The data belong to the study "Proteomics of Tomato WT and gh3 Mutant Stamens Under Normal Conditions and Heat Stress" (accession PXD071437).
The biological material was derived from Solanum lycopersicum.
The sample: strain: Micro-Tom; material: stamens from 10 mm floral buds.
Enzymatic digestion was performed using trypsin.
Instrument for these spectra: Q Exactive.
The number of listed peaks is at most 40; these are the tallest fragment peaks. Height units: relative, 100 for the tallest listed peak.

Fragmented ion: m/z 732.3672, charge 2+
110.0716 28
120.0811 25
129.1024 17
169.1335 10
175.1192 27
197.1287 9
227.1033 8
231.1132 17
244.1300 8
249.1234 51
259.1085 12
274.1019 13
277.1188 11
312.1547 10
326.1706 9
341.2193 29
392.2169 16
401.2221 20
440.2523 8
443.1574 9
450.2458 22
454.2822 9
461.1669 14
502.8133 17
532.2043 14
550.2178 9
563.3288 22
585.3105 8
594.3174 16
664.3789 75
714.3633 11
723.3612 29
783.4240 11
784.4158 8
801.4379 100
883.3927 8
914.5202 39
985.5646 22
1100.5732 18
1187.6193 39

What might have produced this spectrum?
EFSDALHTIFQR (almost certain, 99%)

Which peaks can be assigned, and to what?
m/z 110.0716: immonium H
m/z 120.0811: immonium F
m/z 175.1192: y1
m/z 249.1234: a2
m/z 259.1085: b2-H2O
m/z 274.1019: int(SDA)
m/z 277.1188: b2
m/z 392.2169: y6-H2O^2
m/z 401.2221: y6^2
m/z 450.2458: y3
m/z 461.1669: b4-H2O
m/z 532.2043: b5-H2O
m/z 550.2178: b5
m/z 563.3288: y4
m/z 585.3105: y10-H2O^2
m/z 594.3174: y10^2
m/z 664.3789: y5
m/z 723.3612: p-H2O^2
m/z 783.4240: y6-H2O
m/z 784.4158: y6-NH3
m/z 801.4379: y6
m/z 883.3927: b8-H2O
m/z 914.5202: y7
m/z 985.5646: y8
m/z 1100.5732: y9
m/z 1187.6193: y10

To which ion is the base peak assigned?
That's y6 at m/z 801.4379, in other words the last 6 residues (HTIFQR), charge 1+.

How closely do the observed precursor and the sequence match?
The theoretical value, m/z 732.3675, yields a relative error of -0.4 ppm.

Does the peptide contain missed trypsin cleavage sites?
There are none.